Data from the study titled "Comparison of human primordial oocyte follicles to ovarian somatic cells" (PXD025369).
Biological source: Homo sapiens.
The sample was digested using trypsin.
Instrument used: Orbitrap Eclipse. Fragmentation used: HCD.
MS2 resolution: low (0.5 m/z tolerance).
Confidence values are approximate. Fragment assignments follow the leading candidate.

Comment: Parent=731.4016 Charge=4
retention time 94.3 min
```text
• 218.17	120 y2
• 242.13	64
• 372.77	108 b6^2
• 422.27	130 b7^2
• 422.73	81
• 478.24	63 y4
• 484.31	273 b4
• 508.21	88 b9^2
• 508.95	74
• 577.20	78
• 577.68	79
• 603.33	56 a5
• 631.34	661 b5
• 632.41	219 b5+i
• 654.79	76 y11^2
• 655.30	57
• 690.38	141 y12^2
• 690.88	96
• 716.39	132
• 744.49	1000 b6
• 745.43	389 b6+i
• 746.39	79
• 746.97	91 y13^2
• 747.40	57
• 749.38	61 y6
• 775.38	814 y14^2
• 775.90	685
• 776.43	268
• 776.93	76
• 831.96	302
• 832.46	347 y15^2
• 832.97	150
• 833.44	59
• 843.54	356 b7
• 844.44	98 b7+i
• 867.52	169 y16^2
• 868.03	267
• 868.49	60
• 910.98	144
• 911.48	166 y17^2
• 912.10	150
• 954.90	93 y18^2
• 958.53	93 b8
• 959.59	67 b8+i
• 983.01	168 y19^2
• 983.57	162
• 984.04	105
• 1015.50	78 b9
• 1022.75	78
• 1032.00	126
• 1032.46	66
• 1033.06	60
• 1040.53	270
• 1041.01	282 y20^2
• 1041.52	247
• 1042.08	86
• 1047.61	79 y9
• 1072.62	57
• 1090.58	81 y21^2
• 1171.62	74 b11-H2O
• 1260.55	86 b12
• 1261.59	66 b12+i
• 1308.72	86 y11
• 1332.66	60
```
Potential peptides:
1. RDIVFLVDGSSALGLANFNAIRDFIAK (prob. 99%)
Formula: C133H212N36O38
Mass error: +0.3 ppm
Backbone bonds with an ion: 17 of 26
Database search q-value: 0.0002
Protein: Collagen alpha-3(VI) chain (COL6A3, P12111)
Protein positions: 444-470
Species: Homo sapiens
Order taken from the database: R1-V4, N17-F18, N19-I21, R22-D23, F24-I25, A26-K27